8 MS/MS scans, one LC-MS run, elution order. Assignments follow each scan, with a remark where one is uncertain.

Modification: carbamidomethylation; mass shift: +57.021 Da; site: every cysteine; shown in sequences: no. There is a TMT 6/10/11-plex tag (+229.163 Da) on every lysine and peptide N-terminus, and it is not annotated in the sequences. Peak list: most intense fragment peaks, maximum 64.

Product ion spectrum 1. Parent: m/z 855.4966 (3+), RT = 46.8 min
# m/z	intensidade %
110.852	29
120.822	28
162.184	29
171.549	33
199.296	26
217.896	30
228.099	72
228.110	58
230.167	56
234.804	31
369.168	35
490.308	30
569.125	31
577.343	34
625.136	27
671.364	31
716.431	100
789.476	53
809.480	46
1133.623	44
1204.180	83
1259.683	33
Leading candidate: KSDGKIDVSVEAASGGK
Estimated confidence: fairly high
Lower-ranked matches: none
Mass error: -12.2 ppm
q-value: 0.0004
Observed mass: 2563.468 Da
Fragment ions: 230.167 -> cleaved tag; 490.308 -> y3; 577.343 -> y4; 716.431 -> b7^2; 789.476 -> b3; 809.480 -> b9^2; 1133.623 -> y10

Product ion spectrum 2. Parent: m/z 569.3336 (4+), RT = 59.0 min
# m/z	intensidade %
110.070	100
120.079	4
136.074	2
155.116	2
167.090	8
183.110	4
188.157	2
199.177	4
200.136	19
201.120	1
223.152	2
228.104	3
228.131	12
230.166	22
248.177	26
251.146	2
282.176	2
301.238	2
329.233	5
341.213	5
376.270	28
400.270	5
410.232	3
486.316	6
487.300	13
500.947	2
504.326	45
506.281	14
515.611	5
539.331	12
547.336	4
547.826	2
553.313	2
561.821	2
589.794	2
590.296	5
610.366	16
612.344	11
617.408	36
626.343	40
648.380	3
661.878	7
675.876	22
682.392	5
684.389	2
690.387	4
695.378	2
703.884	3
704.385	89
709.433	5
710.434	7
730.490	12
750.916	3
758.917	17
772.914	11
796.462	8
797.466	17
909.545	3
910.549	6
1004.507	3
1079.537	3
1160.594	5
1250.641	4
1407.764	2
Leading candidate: LGLSHM[+15.9949]PLAEIGLHALK
Estimated confidence: low
Lower-ranked matches: none
Observed mass: 2273.305 Da
Fragment ions: 110.070 -> immonium H; 230.166 -> cleaved tag; 282.176 -> int. PLA; 376.270 -> y1; 400.270 -> b2; 695.378 -> b11-H2O^2; 704.385 -> b11^2; 1407.764 -> b11

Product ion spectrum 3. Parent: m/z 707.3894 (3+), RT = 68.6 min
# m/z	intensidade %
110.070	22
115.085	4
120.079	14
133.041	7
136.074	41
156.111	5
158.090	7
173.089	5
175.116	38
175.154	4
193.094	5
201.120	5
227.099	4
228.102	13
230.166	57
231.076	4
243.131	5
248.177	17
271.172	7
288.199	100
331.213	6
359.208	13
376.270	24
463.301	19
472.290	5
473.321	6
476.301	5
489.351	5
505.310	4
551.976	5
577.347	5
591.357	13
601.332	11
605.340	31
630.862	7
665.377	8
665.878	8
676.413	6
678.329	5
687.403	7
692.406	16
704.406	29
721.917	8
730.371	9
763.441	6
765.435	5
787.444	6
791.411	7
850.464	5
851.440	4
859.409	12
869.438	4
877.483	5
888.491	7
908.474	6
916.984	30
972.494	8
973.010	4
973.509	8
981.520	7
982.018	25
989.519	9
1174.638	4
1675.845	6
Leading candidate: ELEEELKLSSTDLR
Estimated confidence: high
Lower-ranked matches: none
Mass error: -14.8 ppm
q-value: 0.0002
Observed mass: 2119.146 Da
Fragment ions: 158.090 -> y1-NH3; 175.116 -> y1; 230.166 -> cleaved tag; 271.172 -> y2-NH3; 288.199 -> y2; 331.213 -> a1; 359.208 -> b1; 472.290 -> b2; 601.332 -> b3; 665.377 -> b7^2; 665.878 -> b7^2 isotope; 678.329 -> y6; 721.917 -> b8^2; 730.371 -> b4; 765.435 -> b9^2; 791.411 -> y7; 850.464 -> b11-H2O^2; 859.409 -> b5; 908.474 -> b12-NH3^2; 916.984 -> b12^2; 972.494 -> b6

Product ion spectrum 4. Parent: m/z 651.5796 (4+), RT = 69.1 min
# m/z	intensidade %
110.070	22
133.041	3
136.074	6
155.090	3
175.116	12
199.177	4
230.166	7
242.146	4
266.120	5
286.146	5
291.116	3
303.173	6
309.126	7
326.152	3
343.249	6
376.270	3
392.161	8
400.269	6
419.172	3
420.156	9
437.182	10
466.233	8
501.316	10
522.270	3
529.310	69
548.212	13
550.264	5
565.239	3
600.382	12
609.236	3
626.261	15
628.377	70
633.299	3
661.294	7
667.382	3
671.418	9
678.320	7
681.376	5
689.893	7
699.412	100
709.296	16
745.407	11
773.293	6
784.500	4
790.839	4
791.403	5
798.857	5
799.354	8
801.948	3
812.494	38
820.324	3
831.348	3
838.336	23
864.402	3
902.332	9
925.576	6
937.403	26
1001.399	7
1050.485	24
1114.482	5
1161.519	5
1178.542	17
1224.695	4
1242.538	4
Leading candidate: LGEVALLQGNHQIVEM[+15.9949]CYQR
Estimated confidence: high
Lower-ranked matches: none
Mass error: -11.7 ppm
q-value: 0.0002
Observed mass: 2602.289 Da
Fragment ions: 110.070 -> immonium H; 133.041 -> immonium C(cam); 136.074 -> immonium Y; 175.116 -> y1; 230.166 -> cleaved tag; 242.146 -> int. LQ; 266.120 -> int. HQ; 286.146 -> y2-NH3; 303.173 -> y2; 309.126 -> int. GNH; 343.249 -> b1; 400.269 -> b2; 437.182 -> int. QGNH; 466.233 -> y3; 501.316 -> a3; 529.310 -> b3; 600.382 -> a4; 609.236 -> y4-NH3; 626.261 -> y4; 628.377 -> b4; 671.418 -> a5; 681.376 -> b11^2; 699.412 -> b5; 709.296 -> y5-CH4SO; 745.407 -> b12^2; 773.293 -> y5; 784.500 -> a6; 801.948 -> b13^2; 812.494 -> b6; 831.348 -> y13-NH3^2; 838.336 -> y6-CH4SO; 902.332 -> y6; 925.576 -> b7; 937.403 -> y7-CH4SO; 1001.399 -> y7; 1050.485 -> y8-CH4SO; 1114.482 -> y8; 1178.542 -> y9-CH4SO; 1224.695 -> b10; 1242.538 -> y9

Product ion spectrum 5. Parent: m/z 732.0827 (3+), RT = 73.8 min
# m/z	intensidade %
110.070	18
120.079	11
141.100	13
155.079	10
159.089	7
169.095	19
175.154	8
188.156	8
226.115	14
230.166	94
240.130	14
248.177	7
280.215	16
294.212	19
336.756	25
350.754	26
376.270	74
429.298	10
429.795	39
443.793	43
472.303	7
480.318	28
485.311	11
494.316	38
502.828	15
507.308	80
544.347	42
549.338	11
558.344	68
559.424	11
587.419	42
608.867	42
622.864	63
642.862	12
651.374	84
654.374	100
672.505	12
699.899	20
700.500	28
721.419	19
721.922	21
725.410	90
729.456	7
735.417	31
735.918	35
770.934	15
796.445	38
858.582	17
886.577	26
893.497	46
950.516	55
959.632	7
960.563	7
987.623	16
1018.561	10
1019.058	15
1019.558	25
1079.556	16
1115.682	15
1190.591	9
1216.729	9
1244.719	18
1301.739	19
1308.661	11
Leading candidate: KLWTQEGPAAFMK
Estimated confidence: high
Lower-ranked matches: none
Mass error: -14.8 ppm
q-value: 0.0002
Observed mass: 2193.226 Da
Fragment ions: 120.079 -> immonium F; 141.100 -> int. PA-CO; 155.079 -> int. GP; 159.089 -> immonium W; 169.095 -> int. PA; 226.115 -> int. GPA; 230.166 -> cleaved tag; 240.130 -> int. PAA; 294.212 -> b1^2; 350.754 -> b2^2; 376.270 -> y1; 443.793 -> b3^2; 485.311 -> b4-H2O^2; 494.316 -> b4^2; 507.308 -> y2; 549.338 -> b5-H2O^2; 558.344 -> b5^2; 559.424 -> a1; 587.419 -> b1; 622.864 -> b6^2; 642.862 -> b7-NH3^2; 651.374 -> b7^2; 654.374 -> y3; 672.505 -> a2; 699.899 -> b8^2; 700.500 -> b2; 725.410 -> y4; 735.417 -> b9^2; 735.918 -> b9^2 isotope; 770.934 -> b10^2; 796.445 -> y5; 858.582 -> a3; 886.577 -> b3; 893.497 -> y6; 950.516 -> y7; 959.632 -> a4; 987.623 -> b4; 1079.556 -> y8; 1115.682 -> b5; 1190.591 -> y9-NH3; 1216.729 -> a6; 1244.719 -> b6; 1301.739 -> b7; 1308.661 -> y10

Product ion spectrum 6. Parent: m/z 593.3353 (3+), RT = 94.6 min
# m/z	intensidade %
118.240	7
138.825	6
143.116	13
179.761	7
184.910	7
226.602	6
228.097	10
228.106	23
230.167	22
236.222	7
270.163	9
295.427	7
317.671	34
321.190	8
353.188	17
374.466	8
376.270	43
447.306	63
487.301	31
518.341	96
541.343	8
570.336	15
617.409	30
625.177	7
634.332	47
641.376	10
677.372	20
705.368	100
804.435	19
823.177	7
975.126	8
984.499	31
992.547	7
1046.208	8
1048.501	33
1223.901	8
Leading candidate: SLGM[+15.9949]AVEDLVAAK
Estimated confidence: high
Lower-ranked matches: none
Mass error: -12.4 ppm
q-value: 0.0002
Observed mass: 1776.984 Da
Fragment ions: 230.167 -> cleaved tag; 376.270 -> y1; 447.306 -> y2; 487.301 -> b3; 518.341 -> y3; 570.336 -> b4-CH4SO; 617.409 -> y4; 634.332 -> b4; 641.376 -> b5-CH4SO; 677.372 -> a5; 705.368 -> b5; 804.435 -> b6; 984.499 -> b8-CH4SO; 1048.501 -> b8

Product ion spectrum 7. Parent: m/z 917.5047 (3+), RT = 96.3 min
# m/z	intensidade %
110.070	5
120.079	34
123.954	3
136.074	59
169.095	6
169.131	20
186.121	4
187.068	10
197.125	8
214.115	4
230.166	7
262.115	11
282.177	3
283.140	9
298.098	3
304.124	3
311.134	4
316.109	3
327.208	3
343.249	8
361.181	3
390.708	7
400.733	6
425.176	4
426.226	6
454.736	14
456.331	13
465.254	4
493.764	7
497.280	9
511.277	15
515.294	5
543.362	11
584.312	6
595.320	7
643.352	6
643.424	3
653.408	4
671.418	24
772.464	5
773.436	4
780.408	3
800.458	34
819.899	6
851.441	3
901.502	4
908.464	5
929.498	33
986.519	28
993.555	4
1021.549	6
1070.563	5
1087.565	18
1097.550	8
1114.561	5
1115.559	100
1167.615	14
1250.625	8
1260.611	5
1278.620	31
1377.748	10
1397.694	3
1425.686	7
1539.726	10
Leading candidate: LGDQHAGLPALAPIPPAEVSGLEIR
Estimated confidence: fairly high
Lower-ranked matches: none
Mass error: -14.8 ppm
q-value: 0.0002
Observed mass: 2749.492 Da
Fragment ions: 110.070 -> immonium H; 230.166 -> cleaved tag; 343.249 -> b1; 390.708 -> b5^2; 426.226 -> b6^2; 454.736 -> b7^2; 497.280 -> b3-H2O; 511.277 -> b8^2; 515.294 -> b3; 584.312 -> y11^2; 595.320 -> b10^2; 643.352 -> b4; 773.436 -> y7; 780.408 -> b5; 851.441 -> b6; 908.464 -> b7; 993.555 -> a8; 1021.549 -> b8; 1070.563 -> y10; 1167.615 -> y11; 1377.748 -> y13

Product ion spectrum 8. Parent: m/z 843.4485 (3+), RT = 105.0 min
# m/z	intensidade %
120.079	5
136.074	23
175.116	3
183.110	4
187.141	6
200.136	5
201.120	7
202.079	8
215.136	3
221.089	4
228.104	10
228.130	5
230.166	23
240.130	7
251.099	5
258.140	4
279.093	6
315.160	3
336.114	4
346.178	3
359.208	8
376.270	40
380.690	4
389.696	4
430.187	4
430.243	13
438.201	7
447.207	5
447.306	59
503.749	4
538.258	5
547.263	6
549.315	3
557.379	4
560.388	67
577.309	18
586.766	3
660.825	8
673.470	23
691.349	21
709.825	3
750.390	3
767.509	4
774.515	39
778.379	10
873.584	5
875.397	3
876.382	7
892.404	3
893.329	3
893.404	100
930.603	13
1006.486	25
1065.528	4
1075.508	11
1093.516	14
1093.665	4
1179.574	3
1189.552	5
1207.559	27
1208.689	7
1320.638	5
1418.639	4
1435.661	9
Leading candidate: EAFNSDLSNIDYGVTILAK
Estimated confidence: high
Lower-ranked matches: none
Mass error: -13.4 ppm
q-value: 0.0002
Observed mass: 2527.324 Da
Fragment ions: 120.079 -> immonium F; 136.074 -> immonium Y; 183.110 -> int. LS-H2O; 187.141 -> int. TI-CO; 200.136 -> int. NI-CO; 201.120 -> int. LS; 202.079 -> int. NS; 215.136 -> int. TI; 221.089 -> int. YG; 228.130 -> int. NI; 230.166 -> cleaved tag; 240.130 -> int. GVT-H2O; 251.099 -> int. DY-CO; 258.140 -> int. GVT; 279.093 -> int. DY; 315.160 -> int. LSN; 336.114 -> int. DYG; 359.208 -> b1; 376.270 -> y1; 430.187 -> int. NSDL; 430.243 -> b2; 447.306 -> y2; 549.315 -> a3; 560.388 -> y3; 577.309 -> b3; 673.470 -> y4; 691.349 -> b4; 750.390 -> a5; 774.515 -> y5; 778.379 -> b5; 873.584 -> y6; 875.397 -> b6-H2O; 876.382 -> b6-NH3; 893.404 -> b6; 930.603 -> y7; 1006.486 -> b7; 1065.528 -> a8; 1075.508 -> b8-H2O; 1093.516 -> b8; 1093.665 -> y8; 1189.552 -> b9-H2O; 1207.559 -> b9; 1208.689 -> y9; 1320.638 -> b10; 1418.639 -> b11-NH3; 1435.661 -> b11

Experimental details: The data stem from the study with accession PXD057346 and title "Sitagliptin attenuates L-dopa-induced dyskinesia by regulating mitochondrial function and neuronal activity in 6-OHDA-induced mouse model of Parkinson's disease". This one is from Mus musculus. The study tests whether sitagliptin, an antidiabetic drug, reduces L-dopa-induced dyskinesia in a mouse model of Parkinson's disease made by unilateral 6-OHDA lesion. Lesioned mice received L-dopa with vehicle or with sitagliptin for 11 days, and striatal proteomes were compared by TMT 11-plex labelling with high-pH fractionation. Sample conditions: run type: fraction series; material: striatum; mixed conditions: vehicle + L-dopa and sitagliptin + L-dopa; fraction: fraction 05. Cleaved with trypsin. Instrument: Orbitrap Exploris 240 (fragmentation by HCD).